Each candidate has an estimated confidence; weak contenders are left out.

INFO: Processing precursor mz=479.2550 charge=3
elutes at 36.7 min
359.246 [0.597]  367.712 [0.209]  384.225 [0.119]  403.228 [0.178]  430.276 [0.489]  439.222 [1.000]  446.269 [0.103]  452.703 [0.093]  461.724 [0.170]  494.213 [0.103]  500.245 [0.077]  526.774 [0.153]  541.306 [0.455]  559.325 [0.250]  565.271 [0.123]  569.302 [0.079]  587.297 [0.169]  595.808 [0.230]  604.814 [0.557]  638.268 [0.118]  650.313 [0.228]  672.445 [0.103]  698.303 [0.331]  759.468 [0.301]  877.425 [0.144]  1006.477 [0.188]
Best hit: GGIGVIQIDEAALR and an aluminium ion in place of three protons (+23.958 Da), position not fixed by the fragments (40%) or other (60%)
Assigned peaks:
604.814: y11++
430.276: y4
541.306: y5-H2O
698.303: y6
559.325: y5
595.808: y11-H2O++
1006.477: b10
526.774: y9++
877.425: b9
384.225: b5

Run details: Sampled organism(s): Arabidopsis thaliana. Sample conditions: strain: Col-0; time: 2.5 weeks growth; medium: soil, 16 hour photoperiod. Enzymatic digestion was performed using trypsin. Data were collected on Q Exactive.